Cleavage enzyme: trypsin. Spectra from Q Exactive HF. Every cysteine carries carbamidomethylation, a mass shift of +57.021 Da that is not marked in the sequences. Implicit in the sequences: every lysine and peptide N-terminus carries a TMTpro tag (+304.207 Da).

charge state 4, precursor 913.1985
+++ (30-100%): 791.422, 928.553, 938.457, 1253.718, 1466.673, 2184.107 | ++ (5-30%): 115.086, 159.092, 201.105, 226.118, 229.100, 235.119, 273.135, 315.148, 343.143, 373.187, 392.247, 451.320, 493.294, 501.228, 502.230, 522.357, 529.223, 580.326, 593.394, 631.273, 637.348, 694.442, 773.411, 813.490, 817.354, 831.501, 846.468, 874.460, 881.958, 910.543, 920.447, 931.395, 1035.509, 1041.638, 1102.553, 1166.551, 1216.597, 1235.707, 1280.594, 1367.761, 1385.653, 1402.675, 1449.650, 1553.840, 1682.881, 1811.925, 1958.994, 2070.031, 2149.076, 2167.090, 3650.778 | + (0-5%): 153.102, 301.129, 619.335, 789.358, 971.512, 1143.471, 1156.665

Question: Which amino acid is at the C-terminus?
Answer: Lysine, written K.

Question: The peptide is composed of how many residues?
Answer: A total of 27 residues.

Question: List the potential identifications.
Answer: STSGPGM[Oxidation]PMNWPQFEEWNPDLPHTAAK (prob. 99%)

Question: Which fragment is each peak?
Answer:
- 159.092: immonium W
- 201.105: internal PM-CO
- 226.118: internal PQ
- 229.100: internal PM
- 235.119: internal PH
- 273.135: internal NW-CO
- 301.129: internal NW
- 343.143: internal PMN
- 373.187: internal PQF
- 392.247: b1
- 451.320: y1
- 493.294: b2
- 502.230: internal PQFE
- 522.357: y2
- 529.223: internal PMNW
- 580.326: b3
- 593.394: y3
- 619.335: b4-H2O
- 631.273: internal PQFEE
- 637.348: b4
- 694.442: y4
- 773.411: b6-H2O
- 791.422: b6
- 813.490: y5-H2O
- 817.354: internal PQFEEW
- 831.501: y5
- 874.460: b7-CH4SO
- 910.543: y6-H2O
- 920.447: b7-H2O
- 928.553: y6
- 938.457: b7
- 971.512: b8-CH4SO
- 1035.509: b8
- 1041.638: y7
- 1102.553: b9-CH4SO
- 1156.665: y8
- 1166.551: b9
- 1216.597: b10-CH4SO
- 1235.707: y9-H2O
- 1253.718: y9
- 1280.594: b10
- 1367.761: y10
- 1402.675: b11-CH4SO
- 1449.650: b11-NH3
- 1466.673: b11
- 1553.840: y11
- 1682.881: y12
- 1811.925: y13
- 1958.994: y14
- 2070.031: y15-NH3
- 2167.090: y16-NH3
- 2184.107: y16

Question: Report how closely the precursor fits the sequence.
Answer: Expected m/z 913.1979; deviation +0.6 ppm.

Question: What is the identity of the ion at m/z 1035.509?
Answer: The m/z 1035.509 peak is b8, meaning the first 8 residues (STSGPGMP), charge 1+.